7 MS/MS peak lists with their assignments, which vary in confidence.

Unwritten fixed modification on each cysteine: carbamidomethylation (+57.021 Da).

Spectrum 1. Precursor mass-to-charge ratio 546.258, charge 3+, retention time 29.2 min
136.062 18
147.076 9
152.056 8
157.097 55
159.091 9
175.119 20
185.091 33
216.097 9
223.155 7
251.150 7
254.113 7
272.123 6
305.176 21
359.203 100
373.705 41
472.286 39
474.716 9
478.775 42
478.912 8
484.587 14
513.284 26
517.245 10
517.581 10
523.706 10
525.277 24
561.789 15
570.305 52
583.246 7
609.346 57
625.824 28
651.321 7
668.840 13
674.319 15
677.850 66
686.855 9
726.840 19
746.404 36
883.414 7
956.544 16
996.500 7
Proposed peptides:
1. SPSQNS(ph)PIHHIPSR - 99%
Calculated mass: 1635.7519 Da; Matched intensity: 78%; Backbone bonds with an ion: 9 of 13; Source protein: Bcl-2-associated transcription factor 1 (BCLAF1, Q9NYF8); Protein positions: 285-298; Cleavage: one end was not made by the enzyme; Order not fixed by the main ion series: Q4-S6, P7-I8, P12-S13
Fragment ions:
a2: 157.097
y1: 175.119
b2: 185.091
int(SQ): 216.097
int(IH-28): 223.155
int(IH): 251.150
b3-18: 254.113
b3: 272.123
y5^2+: 305.176
y3: 359.203
y6^2+: 373.705
y4: 472.286
y8^2+: 478.775
y9-98^2+: 513.284
y13^3+: 517.245
y13^3+ isotope: 517.581
y10-98^2+: 570.305
b10^2+: 583.246
y5: 609.346
y11-18^2+: 674.319
y12-98^2+: 677.850
y12^2+: 726.840
y6: 746.404
y8: 956.544

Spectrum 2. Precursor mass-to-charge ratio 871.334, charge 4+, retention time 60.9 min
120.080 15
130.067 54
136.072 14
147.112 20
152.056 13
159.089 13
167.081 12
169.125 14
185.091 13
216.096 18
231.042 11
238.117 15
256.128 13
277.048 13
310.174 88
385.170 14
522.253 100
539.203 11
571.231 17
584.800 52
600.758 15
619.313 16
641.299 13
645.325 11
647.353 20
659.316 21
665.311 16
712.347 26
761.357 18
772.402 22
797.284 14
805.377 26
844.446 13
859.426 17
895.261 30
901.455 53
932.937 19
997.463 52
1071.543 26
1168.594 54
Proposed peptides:
1. CDDS(ph)PRTPSNT(ph)PSAEADWS(ph)PGLELHPDYK - 30%
2. CDDS(ph)PRT(ph)PSNTPSAEADWS(ph)PGLELHPDYK - 20%
3. CDDS(ph)PRTPS(ph)NTPSAEADWS(ph)PGLELHPDYK - 15%
4. CDDSPRT(ph)PSNT(ph)PSAEADWS(ph)PGLELHPDYK - 10%
5. something unlisted - 25%
The site of the modification is ambiguous.
Fragment ions (best match):
y1: 147.112
Imm-W: 159.089
int(PS-18): 167.081
int(PS): 185.091
int(PSA-18): 238.117
int(PSA): 256.128
y2: 310.174
int(PSAE): 385.170
y4: 522.253
int(PSAEAD): 571.231
y10^2+: 584.800
y11-98^2+: 619.313
y5-18: 641.299
int(PGLELH): 647.353
y5: 659.316
y12-98^2+: 712.347
y6: 772.402
y14-98^2+: 805.377
b7-17: 895.261
y18-98^2+: 997.463
y9: 1071.543
y10: 1168.594

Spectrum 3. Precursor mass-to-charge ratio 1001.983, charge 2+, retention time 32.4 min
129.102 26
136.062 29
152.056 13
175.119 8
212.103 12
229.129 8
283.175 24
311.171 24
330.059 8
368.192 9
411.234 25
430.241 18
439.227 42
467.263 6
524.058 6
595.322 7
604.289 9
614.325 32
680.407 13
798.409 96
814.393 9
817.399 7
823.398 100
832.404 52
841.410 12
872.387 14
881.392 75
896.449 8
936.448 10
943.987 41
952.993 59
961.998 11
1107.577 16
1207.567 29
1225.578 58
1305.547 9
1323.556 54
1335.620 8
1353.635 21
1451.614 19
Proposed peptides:
1. LKPGGVGAPSSSS(ph)PSPSPSAR - 70%
2. LKPGGVGAPSS(ph)SSPSPSPSAR - 10%
3. LKPGGVGAPSSS(ph)SPSPSPSAR - 5%
4. something unlisted - 15%
The site of the modification is ambiguous.
Source protein: Symplekin (SYMPK, Q92797); Protein positions: 1159-1179
Fragment ions (best match):
y1: 175.119
int(PGG): 212.103
y2-17: 229.129
int(KPG): 283.175
int(PGGV): 311.171
int(PGGVG): 368.192
y4: 430.241
int(PGGVGA): 439.227
b11-18^2+: 467.263
y6: 614.325
b8: 680.407
y8: 798.409
y19-98^2+: 832.404
y19-18^2+: 872.387
y19^2+: 881.392
y20-98^2+: 896.449
precursor-98^2+: 952.993
b13-98: 1107.577
y13-98: 1225.578
y13-18: 1305.547
y13: 1323.556
y15-98: 1353.635
y15: 1451.614

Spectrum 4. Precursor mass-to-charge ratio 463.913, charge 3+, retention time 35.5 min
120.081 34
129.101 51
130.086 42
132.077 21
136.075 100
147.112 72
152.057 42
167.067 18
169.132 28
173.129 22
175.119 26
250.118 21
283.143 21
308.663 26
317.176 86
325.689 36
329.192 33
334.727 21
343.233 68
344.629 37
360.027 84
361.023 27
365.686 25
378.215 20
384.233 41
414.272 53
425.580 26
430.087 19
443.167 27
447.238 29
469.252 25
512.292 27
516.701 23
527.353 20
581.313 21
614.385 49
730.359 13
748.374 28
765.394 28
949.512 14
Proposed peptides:
1. RLNQS(ph)PSLAPVK - 99%
Calculated mass: 1388.7177 Da; Matched intensity: 35%; Backbone bonds with an ion: 7 of 11; Source protein: Activity-dependent neuroprotector homeobox protein (ADNP, Q9H2P0); Protein positions: 705-716; Cleavage: one end was not made by the enzyme; Order not fixed by the main ion series: R1-N3, S5-P6, P10-V11
Fragment ions:
y1-18: 129.101
y1-17: 130.086
y1: 147.112
y3: 343.233
b3: 384.233
y4: 414.272
b4: 512.292
y5: 527.353
b5-98: 581.313
y6: 614.385
b7-98: 765.394
b9-98: 949.512

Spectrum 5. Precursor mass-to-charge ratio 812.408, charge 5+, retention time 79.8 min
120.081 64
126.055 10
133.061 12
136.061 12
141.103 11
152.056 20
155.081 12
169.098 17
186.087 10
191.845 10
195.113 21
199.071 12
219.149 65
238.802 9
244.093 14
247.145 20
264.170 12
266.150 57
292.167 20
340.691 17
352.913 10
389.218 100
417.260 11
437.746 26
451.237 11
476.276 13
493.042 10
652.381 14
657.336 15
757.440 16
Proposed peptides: unknown

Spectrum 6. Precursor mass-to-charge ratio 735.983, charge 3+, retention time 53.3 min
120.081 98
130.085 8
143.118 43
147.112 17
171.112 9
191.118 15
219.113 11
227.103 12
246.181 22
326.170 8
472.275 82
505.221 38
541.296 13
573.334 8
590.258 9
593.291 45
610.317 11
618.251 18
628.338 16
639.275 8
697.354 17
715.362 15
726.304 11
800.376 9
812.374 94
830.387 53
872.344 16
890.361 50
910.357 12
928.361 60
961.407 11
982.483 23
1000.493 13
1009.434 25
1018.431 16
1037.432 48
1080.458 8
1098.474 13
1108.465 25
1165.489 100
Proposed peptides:
1. FAMMHGGTGFAGIDSSS(ph)PEVK - 98%
Calculated mass: 2204.9272 Da; Matched intensity: 74%; Backbone bonds with an ion: 12 of 20; Source protein: Poly(rC)-binding protein 1 (PCBP1, Q15365); Protein positions: 248-268; Cleavage: one end was not made by the enzyme; Order not fixed by the main ion series: F1-A2, M3-H5, G6-G9, D14-S15, P18-E19
Fragment ions:
Imm-F: 120.081
y1-17: 130.085
int(GI-28): 143.118
y1: 147.112
int(GI): 171.112
a2: 191.118
b2: 219.113
int(PE): 227.103
y2: 246.181
int(PEV): 326.170
y4: 472.275
y5-98: 541.296
a5: 590.258
b5: 618.251
y5: 639.275
y7-98: 715.362
y6: 726.304
y8-98: 830.387
b9-18: 872.344
b9: 890.361
y8-18: 910.357
y8: 928.361
y10-98: 1000.493
a10: 1009.434
b10: 1037.432
y10-18: 1080.458
y10: 1098.474
b11: 1108.465
b12: 1165.489

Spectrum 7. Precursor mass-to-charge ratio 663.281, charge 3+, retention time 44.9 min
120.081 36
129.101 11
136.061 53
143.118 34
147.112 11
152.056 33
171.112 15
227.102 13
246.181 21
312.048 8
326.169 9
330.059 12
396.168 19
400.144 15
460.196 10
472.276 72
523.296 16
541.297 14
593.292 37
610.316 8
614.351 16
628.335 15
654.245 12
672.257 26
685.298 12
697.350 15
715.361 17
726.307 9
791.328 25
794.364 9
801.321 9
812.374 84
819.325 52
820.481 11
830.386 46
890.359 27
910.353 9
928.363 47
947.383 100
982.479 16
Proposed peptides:
1. MMHGGTGFAGIDSSS(ph)PEVK - 95%
2. MMHGGTGFAGIDSS(ph)SPEVK - 5%
The site of the modification is ambiguous.
Calculated mass: 1986.8217 Da; Matched intensity: 63%; Backbone bonds with an ion: 10 of 18; Source protein: Poly(rC)-binding protein 1 (PCBP1, Q15365); Protein positions: 250-268; Cleavage: one end was not made by the enzyme; Order not fixed by the main ion series: M1-H3, G4-G7, D12-S13, S14-S15, P16-E17
Fragment ions (best match):
Imm-F: 120.081
y1-18: 129.101
int(GI-28): 143.118
y1: 147.112
int(GI): 171.112
int(PE): 227.102
y2: 246.181
int(PEV): 326.169
b3: 400.144
y4: 472.276
y5-98: 541.297
b7-18: 654.245
b7: 672.257
y7-98: 715.361
y6: 726.307
a8: 791.328
b8-18: 801.321
b8: 819.325
y8-98: 830.386
b9: 890.359
y8-18: 910.353
y8: 928.363
b10: 947.383

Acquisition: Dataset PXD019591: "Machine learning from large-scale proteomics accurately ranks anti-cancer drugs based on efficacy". Sampled organism(s): Homo sapiens. Proteomic and phosphoproteomic profiling of a panel of AML, esophageal and hepatocellular carcinoma cell lines, each grown in three independent cultures, to train a machine learning model that ranks anti-cancer drugs by efficacy. Runs are basal profiles without drug treatment. The proteins had been digested by trypsin. Measured on Q Exactive Plus.